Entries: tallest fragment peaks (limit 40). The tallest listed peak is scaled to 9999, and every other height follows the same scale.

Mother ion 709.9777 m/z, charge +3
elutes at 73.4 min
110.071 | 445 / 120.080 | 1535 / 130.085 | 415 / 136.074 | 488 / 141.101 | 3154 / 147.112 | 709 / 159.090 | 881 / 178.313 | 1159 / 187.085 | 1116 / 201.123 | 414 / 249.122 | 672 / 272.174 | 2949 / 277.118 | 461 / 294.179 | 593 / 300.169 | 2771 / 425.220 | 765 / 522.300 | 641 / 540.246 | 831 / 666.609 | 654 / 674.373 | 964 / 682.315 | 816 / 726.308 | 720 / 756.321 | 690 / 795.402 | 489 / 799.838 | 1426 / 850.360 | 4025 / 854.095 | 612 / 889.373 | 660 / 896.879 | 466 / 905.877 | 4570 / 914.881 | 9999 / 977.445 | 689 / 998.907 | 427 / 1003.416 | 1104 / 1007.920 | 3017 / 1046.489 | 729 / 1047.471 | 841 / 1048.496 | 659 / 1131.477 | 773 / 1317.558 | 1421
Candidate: LWETSGHWQNYADDMFK
Confidence: very strong
Modified residues: none | Calculated mass: 2126.9156 Da | Precursor error: -2.0 ppm | Backbone bonds with an ion: 14 of 16 | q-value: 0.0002 | Order taken from the database: G6-H7, A12-D13
Fragment annotation: 110.071 [imm H], 120.080 [imm F], 130.085 [y_1-NH3], 136.074 [imm Y], 147.112 [y_1], 159.090 [imm W], 272.174 [a_2], 294.179 [y_2], 300.169 [b_2], 425.220 [y_3], 540.246 [y_4], 726.308 [y_6], 756.321 [y_12++], 799.838 [y_13++], 850.360 [y_14++], 889.373 [y_7], 905.877 [y_15-H2O++], 914.881 [y_15++], 998.907 [y_16-H2O++], 1003.416 [y_8], 1007.920 [y_16++], 1131.477 [y_9], 1317.558 [y_10]

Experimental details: The study covers Yarrowia lipolytica and Rhodotorula toruloides. The sample: strain: IFO0880; material: cells; method: label-free data-dependent acquisition, Orbitrap Fusion Lumos. Digestion of the proteins employed trypsin. Acquired with HCD fragmentation.